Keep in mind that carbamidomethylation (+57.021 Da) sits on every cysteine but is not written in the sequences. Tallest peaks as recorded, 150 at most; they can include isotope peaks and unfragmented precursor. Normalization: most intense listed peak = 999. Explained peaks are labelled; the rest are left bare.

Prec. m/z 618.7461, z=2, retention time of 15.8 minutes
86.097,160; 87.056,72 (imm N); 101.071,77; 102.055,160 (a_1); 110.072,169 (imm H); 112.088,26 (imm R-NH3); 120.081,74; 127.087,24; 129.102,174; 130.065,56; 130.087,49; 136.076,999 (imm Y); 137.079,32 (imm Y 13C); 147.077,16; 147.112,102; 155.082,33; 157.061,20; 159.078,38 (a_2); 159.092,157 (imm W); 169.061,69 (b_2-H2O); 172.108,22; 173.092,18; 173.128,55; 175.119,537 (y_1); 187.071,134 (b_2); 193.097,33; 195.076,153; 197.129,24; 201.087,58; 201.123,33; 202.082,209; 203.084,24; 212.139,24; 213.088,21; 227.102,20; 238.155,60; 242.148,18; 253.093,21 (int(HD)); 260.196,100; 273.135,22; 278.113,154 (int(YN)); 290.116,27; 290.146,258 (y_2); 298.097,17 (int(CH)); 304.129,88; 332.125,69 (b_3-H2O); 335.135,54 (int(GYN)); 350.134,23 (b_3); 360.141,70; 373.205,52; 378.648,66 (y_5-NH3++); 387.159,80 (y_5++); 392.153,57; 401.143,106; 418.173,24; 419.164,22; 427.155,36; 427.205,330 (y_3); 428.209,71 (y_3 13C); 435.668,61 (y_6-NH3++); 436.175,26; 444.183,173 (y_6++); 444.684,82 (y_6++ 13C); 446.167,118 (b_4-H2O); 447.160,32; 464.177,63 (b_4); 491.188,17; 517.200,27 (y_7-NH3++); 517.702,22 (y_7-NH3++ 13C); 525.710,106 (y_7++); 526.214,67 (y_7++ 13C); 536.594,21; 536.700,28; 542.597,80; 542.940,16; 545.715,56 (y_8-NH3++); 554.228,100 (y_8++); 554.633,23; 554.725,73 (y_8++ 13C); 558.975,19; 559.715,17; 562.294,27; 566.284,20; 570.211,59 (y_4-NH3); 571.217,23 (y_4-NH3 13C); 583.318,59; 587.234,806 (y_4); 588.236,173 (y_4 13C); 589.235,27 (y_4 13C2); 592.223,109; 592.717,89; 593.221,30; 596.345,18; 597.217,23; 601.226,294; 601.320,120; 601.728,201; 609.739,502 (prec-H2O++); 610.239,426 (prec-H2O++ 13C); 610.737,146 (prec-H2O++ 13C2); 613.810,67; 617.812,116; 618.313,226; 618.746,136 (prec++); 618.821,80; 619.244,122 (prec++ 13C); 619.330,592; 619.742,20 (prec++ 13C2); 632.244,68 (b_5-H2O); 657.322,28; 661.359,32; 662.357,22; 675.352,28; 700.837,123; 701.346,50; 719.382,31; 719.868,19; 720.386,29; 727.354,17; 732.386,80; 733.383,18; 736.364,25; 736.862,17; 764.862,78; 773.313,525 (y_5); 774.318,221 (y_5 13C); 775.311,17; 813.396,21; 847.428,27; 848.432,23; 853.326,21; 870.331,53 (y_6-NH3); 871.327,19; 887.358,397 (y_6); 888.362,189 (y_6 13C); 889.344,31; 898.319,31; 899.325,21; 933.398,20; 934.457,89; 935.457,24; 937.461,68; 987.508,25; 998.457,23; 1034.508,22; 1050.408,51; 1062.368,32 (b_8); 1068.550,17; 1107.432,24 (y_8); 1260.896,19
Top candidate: EGYNWCHDR (confidence 99%)
PTMs: only the fixed ones
Molecular formula: C52H69N17O17S
Intensity explained: 60%
Bonds covered: 8 of 8

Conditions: In terms of species, the sample is from Homo sapiens. Peptides were fragmented with HCD.